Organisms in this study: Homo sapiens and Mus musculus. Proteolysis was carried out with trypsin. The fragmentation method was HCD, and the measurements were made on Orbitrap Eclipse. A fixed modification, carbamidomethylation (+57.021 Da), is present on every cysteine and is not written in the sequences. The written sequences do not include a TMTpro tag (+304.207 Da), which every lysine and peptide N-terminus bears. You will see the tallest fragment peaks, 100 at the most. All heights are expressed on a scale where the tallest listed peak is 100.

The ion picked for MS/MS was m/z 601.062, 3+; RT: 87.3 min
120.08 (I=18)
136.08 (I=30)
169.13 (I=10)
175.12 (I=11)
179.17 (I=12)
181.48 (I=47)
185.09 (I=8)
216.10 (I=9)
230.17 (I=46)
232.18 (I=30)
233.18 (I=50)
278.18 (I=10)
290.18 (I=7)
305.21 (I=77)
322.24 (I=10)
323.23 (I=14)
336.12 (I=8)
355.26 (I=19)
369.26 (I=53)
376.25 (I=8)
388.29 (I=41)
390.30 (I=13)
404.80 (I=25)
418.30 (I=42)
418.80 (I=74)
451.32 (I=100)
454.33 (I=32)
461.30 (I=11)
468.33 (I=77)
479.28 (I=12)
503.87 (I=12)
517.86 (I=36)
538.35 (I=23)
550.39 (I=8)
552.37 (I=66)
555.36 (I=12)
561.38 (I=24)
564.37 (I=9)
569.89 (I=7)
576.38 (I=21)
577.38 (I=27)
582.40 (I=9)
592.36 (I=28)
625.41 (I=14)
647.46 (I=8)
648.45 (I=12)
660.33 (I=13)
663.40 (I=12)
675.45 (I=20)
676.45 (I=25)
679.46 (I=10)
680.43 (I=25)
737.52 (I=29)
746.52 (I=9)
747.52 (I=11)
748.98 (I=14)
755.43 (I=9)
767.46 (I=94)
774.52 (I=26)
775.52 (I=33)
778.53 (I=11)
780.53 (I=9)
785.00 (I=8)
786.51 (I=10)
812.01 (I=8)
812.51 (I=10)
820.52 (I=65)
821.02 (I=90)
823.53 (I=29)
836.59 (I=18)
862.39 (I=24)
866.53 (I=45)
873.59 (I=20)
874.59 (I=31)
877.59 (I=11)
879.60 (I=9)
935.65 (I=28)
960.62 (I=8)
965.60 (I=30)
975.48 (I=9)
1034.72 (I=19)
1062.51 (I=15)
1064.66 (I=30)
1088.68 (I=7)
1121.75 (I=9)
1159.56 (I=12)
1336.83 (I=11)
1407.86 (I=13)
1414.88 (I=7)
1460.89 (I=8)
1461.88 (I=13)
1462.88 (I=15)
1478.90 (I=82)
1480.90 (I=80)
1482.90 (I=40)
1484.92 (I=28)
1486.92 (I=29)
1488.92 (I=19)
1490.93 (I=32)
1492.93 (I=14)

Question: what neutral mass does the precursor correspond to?
The m/z less the proton mass (1.00728), all multiplied by 3, is 1800.164 Da.

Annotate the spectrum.
ion	m/z
intact tag	305.21
b1²⁺	369.26
b2²⁺	418.80
y1	451.32
b3²⁺	468.33
b4²⁺	517.86
y2	552.37
b5²⁺	561.38
b6²⁺	625.41
y3-NH3	663.40
y3	680.43
b1	737.52
y4	767.46
b2	836.59
y5	866.53
b3	935.65
y6	965.60
b4	1034.72
y7	1064.66
b5	1121.75

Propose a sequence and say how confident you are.
KVVVSQTK
Reliability: high, 99%